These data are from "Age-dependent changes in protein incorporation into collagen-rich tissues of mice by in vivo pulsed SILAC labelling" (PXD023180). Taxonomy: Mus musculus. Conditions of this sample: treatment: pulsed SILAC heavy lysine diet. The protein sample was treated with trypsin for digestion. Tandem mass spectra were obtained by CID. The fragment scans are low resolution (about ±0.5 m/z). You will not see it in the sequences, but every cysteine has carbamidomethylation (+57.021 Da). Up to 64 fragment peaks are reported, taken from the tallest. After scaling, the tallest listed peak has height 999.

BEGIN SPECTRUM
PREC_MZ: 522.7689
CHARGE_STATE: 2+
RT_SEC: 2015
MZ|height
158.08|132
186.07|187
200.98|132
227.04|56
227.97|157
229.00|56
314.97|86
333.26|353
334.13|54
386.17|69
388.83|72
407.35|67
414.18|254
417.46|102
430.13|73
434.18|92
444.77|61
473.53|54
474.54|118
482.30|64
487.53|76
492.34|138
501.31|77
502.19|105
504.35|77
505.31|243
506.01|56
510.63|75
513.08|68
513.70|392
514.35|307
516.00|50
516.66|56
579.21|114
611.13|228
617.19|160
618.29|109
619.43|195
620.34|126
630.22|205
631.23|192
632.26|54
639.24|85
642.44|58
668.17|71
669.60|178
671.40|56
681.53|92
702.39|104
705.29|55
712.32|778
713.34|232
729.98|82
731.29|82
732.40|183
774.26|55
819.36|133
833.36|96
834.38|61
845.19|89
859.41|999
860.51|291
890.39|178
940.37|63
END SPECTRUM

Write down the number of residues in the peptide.
Residue count: 9.

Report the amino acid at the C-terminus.
K, lysine.

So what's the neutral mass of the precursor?
1043.523 Da. Working: subtract the proton mass 1.00728 from the m/z, then multiply by 2.

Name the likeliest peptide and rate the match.
NAFTEEVTK(+6.02)
Chance of being right: 0.98

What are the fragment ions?
a(2)	158.08
b(2)	186.07
b(3)	333.26
y(7)++	430.13
b(4)	434.18
y(4)	482.30
prec-H2O++	513.70
y(6)	712.32
y(6) M+1	713.34
b(7)-NH3	774.26
y(7)	859.41
y(7) M+1	860.51

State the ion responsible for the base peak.
m/z 859.41 = y(7); the last 7 residues (FTEEVTK), charge 1+.

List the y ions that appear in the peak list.
y4, y6 and y7.